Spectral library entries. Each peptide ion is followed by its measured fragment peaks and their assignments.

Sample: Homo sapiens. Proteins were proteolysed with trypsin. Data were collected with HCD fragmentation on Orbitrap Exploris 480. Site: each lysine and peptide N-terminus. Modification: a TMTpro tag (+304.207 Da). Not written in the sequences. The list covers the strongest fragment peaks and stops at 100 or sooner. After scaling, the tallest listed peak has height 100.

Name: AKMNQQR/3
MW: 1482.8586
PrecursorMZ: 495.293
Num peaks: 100
110.071 16
112.087 27 imm(R-NH3)
113.071 8
115.052 6
115.087 17
116.071 15
120.069 8
136.076 4
144.079 5
145.076 4
150.099 5
151.096 5
158.093 27 y1-NH3
175.119 90 y1
179.170 4
206.923 4
226.896 7
230.171 19
232.177 5
233.181 13
240.098 4
245.124 8
252.098 4
262.151 100
268.140 5
269.124 6
286.151 9 y2-NH3
303.178 7 y2
305.215 27 whole tag
323.224 4
376.252 11 b1
380.155 4
388.288 8
393.276 4
404.780 21 b2++
414.208 4 y3-NH3
418.298 10
431.234 6 y3
470.302 10 b3++
527.322 9 b4++
528.252 9 y4-NH3
545.279 9 y4
620.259 5
653.851 4
656.361 4
661.804 4
661.864 9
662.369 22
663.873 19
664.376 19
664.877 25
676.321 10 y5
920.361 7
988.477 4
989.487 8
990.472 5
995.490 4
1031.396 4
1048.422 4
1060.457 6
1061.467 7
1064.465 4
1065.480 7
1066.480 8
1081.550 4
1091.543 6
1097.567 5
1098.569 6
1099.582 9
1100.569 5
1140.570 4
1144.568 9
1145.569 14
1146.567 15
1150.574 6
1151.585 7
1152.595 10
1154.597 11
1156.607 19
1161.595 39
1163.593 71
1166.585 6
1167.615 22
1169.616 51
1171.623 51
1173.631 72
1175.630 47
1189.581 4
1190.579 5
1191.589 7
1192.590 13
1195.589 4
1197.615 12
1198.600 4
1199.620 11
1200.606 4
1201.605 10
1202.632 8
1203.609 6
1204.629 8
Probability correct: 0.99

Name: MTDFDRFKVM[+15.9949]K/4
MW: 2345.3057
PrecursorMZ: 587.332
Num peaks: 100
110.071 16
120.081 73 imm(F)
155.082 18
179.170 10
230.170 78
232.177 12
233.180 31
255.109 10
276.216 31
305.215 67 whole tag
348.257 37
376.288 28
388.288 49
408.260 14 a1
436.255 42 b1
451.320 49 y1
456.970 9
461.304 8
528.309 33
533.369 8
534.357 35 y2-CH4SO
535.328 15
535.769 8 b6++
537.304 12 b2
538.352 9
541.305 8
544.336 12
571.334 18 precursor-CH4SO++++
571.584 17 precursor-CH4SO++++ isotope
574.328 51
576.835 19
595.303 29
595.372 13
604.886 12
606.895 13
617.343 8
628.359 10
633.426 15 y3-CH4SO
642.355 21
652.330 100 b3
685.055 8
696.424 8
707.731 25
708.064 36
731.068 8
735.934 15
737.939 20
771.401 8 a4
780.420 14
780.921 29
782.928 28
783.429 34
796.422 8
797.926 8
799.398 12 b4
914.424 34 b5
946.008 9
948.516 11
949.522 12
972.016 12
975.523 9
978.032 15
980.525 26
981.026 35
981.525 69
984.035 21
984.536 49
986.543 72
996.021 10
999.036 8
1000.037 9
1001.040 10
1010.026 8
1013.523 8
1017.537 9
1034.480 8
1053.498 8 b6-NH3
1058.665 10
1310.723 9
1316.745 9
1320.761 9
1322.757 9
1400.697 13
1410.736 13
1412.734 8
1781.884 9
1798.915 23
1799.923 29
1801.910 37
1807.938 8
1810.935 23
1813.950 21
1816.960 35
1819.962 23
1827.905 10
1830.904 14
1838.930 9
1841.943 10
1844.949 14
1847.953 8
Probability correct: 0.99

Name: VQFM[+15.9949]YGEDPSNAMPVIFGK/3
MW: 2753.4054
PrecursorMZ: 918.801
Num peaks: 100
110.072 12
115.087 7
120.081 34 imm(F)
136.076 42 imm(Y)
141.103 7
152.057 7
155.082 23
157.098 12
158.093 9
159.092 15
167.082 7
169.098 9
169.134 73
175.119 17
183.150 13
185.092 23
186.088 14
187.072 7
187.108 7
197.129 88
197.135 6
201.124 6
211.144 10
213.087 15
226.664 18
230.114 7
230.171 40
232.177 7
233.181 18
236.104 9
252.135 9
271.140 7
281.125 10 int(PSN-H2O)
299.135 36 int(PSN)
305.215 42 whole tag
310.213 21 int(PVI)
328.170 12 int(MPV)
337.224 6
342.178 7
352.163 10
370.172 66 int(PSNA)
376.288 21 a1
388.289 29
392.247 7
404.283 61 b1
408.188 6
408.260 6
413.726 23
418.299 6
451.320 78 y1
465.162 15 int(YGED)
475.320 13
485.200 19
504.347 6 a2
507.338 6
508.342 86 y2
508.372 6
520.306 7
532.341 42 b2
539.330 9
548.373 47
550.392 7
559.391 6
564.296 14
613.806 9
635.332 19
643.411 12
651.415 21 a3
652.332 6
654.407 8
655.410 100 y3
671.264 9
679.410 59 b3
702.393 8
706.370 49
762.449 22 b4-CH4SO
768.494 54 y4
819.453 32
826.446 44 b4
830.387 10
835.451 6
867.563 10 y5
871.496 7
897.514 13
925.511 9 b5-CH4SO
961.516 7 a5
964.615 67 y6
982.531 9 b6-CH4SO
989.509 24 b5
1004.544 6
1046.528 9 b6
1111.574 12 b7-CH4SO
1175.574 20 b7
1226.606 52 b8-CH4SO
1290.602 47 b8
1469.224 6
2115.628 7
2384.967 8
2385.253 7
2469.319 9
Probability correct: 0.99